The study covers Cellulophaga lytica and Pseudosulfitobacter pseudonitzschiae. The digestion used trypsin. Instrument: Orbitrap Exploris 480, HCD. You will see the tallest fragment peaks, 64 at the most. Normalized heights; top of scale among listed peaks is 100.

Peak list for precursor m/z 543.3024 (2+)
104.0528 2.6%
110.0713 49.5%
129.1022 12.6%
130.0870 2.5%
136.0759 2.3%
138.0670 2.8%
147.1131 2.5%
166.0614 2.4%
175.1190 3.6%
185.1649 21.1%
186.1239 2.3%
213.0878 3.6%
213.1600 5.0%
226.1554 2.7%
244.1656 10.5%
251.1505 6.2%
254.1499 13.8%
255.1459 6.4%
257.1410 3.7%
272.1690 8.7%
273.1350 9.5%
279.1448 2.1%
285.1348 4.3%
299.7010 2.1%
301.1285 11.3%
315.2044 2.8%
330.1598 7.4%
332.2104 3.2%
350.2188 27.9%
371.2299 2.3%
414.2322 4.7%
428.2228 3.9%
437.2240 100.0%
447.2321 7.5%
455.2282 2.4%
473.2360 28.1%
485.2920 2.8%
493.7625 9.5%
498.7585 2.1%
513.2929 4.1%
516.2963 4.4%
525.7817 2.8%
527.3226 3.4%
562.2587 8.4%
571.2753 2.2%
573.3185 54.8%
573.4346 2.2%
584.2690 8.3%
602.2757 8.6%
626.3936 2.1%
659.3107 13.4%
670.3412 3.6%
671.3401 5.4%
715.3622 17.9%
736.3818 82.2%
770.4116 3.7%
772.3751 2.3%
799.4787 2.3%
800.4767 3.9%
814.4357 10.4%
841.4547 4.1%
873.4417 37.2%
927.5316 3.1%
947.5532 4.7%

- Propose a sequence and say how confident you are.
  {"VIHYGMIPR": "99%"}

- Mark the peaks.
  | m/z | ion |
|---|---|
| 175.1190 | y1 |
| 272.1690 | y2 |
| 516.2963 | y4 |
| 573.3185 | y5 |
| 736.3818 | y6 |
| 873.4417 | y7 |
| 437.2240 | y7++ |
| 493.7625 | y8++ |
| 213.1600 | b2 |
| 350.2188 | b3 |
| 814.4357 | b7 |
| 255.1459 | y2-NH3 |
| 332.2104 | b3-H2O |
| 185.1649 | a2 |
| 251.1505 | IH internal |
| 273.1350 | HY-CO internal |
| 301.1285 | HY internal |
| 104.0528 | immonium M |
| 110.0713 | immonium H |
| 136.0759 | immonium Y |
Probably co-isolated: IGKDIVMAVKEGGPDPDSNAR [z=4] - b4 414.2322, y4 447.2321, b5 527.3226, y5 562.2587, y6 659.3107, b9 927.5316